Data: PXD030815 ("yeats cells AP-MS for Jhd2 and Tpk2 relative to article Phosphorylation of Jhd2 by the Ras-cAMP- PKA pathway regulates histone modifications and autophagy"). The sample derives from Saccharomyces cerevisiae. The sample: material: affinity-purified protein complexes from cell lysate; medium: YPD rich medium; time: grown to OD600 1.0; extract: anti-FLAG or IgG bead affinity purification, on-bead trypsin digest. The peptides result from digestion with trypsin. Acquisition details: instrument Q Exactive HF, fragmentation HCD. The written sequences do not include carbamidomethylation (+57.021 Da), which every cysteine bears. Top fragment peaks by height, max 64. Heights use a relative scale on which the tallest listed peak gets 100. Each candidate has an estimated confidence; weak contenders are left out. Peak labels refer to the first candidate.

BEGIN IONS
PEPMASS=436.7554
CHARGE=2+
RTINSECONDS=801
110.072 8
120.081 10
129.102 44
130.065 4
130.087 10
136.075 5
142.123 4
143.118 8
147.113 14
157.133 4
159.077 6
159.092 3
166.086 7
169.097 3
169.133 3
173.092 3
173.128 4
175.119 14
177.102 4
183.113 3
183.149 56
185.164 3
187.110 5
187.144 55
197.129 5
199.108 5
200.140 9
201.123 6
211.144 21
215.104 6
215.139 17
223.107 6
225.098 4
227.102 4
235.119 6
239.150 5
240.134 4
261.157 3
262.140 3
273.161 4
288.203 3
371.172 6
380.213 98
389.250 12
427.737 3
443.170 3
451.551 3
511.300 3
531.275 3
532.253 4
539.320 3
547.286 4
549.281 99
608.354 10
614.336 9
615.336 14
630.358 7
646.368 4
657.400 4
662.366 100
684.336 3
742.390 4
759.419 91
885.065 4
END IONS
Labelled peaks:
175.119: y1 +R
288.203: y2 +L
389.250: y3 +T
549.281: y4 +C
662.366: y5 +L
759.419: y6 +P
380.213: y6^2
211.144: b2 +IP
531.275: y4-H2O
532.253: y4-NH3
742.390: y6-NH3
183.149: a2
187.144: int TL-CO
197.129: int TL-H2O
215.139: int TL
371.172: int PLC
Sequences that fit:
* IPLCTLR	confident
PTMs: only the fixed ones
Formula: C38H69N11O10S
Calculated monoisotopic mass: 871.4950 Da
Precursor mass error: +1.5 ppm
Cleavages seen: 6 of 6
Source protein: Ubiquitin-activating enzyme E1 1 (UBA1, P22515)
Position in protein: 597-603
Protein's organism: Saccharomyces cerevisiae
Measured neutral mass: 871.496 Da
Specificity: one end was not made by the enzyme